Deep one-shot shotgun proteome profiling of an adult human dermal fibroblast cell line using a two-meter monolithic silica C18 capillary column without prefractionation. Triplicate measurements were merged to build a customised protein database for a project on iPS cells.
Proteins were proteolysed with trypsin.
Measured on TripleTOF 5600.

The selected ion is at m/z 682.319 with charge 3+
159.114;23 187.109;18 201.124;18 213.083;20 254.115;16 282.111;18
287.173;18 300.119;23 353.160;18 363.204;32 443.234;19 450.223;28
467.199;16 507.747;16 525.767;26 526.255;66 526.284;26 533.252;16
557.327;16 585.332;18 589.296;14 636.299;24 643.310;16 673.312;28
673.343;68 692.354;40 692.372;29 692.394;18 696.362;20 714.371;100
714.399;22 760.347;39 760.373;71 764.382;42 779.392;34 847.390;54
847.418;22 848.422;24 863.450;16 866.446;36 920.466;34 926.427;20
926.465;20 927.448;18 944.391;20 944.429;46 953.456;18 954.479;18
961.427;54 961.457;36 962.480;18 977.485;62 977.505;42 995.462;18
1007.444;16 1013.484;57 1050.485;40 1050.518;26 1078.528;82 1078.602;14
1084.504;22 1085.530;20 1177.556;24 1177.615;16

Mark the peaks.
- y3, 363.204
- y4, 526.255
- y5, 673.343
- y6, 760.373
- y7, 847.390
- y8, 961.427
- b5, 585.332
- b6, 714.371
- b8, 926.465
- b9, 1013.484
- b10, 1084.504
- b12²⁺, 643.310
- b14²⁺, 760.347
- y8-NH3, 944.429
- y9-H2O²⁺, 507.747
- b6-H2O, 696.362
- b9-H2O, 995.462
- PDS-H2O internal, 282.111
- PDS internal, 300.119

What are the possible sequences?
KLDVEEPDSANSSFYSTR, high, 99%

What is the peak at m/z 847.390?
m/z 847.390 is assigned as y7, that is, the last 7 residues (SSFYSTR), charge 1+.